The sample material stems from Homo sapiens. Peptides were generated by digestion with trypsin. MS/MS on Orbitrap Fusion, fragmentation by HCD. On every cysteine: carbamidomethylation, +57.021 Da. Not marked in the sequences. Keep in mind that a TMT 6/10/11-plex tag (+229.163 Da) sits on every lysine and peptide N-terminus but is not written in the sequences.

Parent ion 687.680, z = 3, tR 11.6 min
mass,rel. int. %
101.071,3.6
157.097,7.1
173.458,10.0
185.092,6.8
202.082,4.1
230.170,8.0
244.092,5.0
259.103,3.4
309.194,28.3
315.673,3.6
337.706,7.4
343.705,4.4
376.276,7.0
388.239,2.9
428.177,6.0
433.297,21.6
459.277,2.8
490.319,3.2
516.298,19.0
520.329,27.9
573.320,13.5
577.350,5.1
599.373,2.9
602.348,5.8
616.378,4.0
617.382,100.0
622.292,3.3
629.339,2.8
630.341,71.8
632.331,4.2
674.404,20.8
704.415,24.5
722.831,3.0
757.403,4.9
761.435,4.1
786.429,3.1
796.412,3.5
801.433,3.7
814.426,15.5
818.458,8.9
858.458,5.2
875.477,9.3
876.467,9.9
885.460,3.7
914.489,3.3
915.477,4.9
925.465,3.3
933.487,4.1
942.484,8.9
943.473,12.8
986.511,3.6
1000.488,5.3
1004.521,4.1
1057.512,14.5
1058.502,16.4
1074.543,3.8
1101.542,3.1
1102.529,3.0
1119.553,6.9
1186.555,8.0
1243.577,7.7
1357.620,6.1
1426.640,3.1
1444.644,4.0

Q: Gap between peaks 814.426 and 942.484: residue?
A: Observed difference: 128.058. Matching residue: glutamine (Q). Residue mass: 128.059.

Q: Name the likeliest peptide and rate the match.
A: GTQNPSQDQ[+0.9840]GNSPSGK
Estimated probability: 95%
Next best: nothing close

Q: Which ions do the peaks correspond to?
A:
376.276 y1
433.297 y2
520.329 y3
617.382 y4
309.194 y4^2+
704.415 y5
818.458 y6
875.477 y7
1004.521 y8
1119.553 y9
388.239 b2
516.298 b3
630.341 b4
814.426 b6
942.484 b7
1057.512 b8
1186.555 b9
1243.577 b10
1357.620 b11
1444.644 b12
599.373 y4-18
343.705 y5-18^2+
801.433 y6-17
858.458 y7-17
986.511 y8-18
1101.542 y9-18
1102.529 y9-17
796.412 b6-18
925.465 b7-17
1426.640 b12-18
602.348 a4
786.429 a6
914.489 a7
157.097 int PS-28
185.092 int PS
202.082 int NS
244.092 int QD
259.103 int GNS
428.177 int PSQD
101.071 imm Q
230.170 tag ion

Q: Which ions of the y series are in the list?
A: y1, y2, y3, y4, y5, y6, y7, y8 and y9.

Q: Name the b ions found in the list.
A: b2, b3, b4, b6, b7, b8, b9, b10, b11 and b12.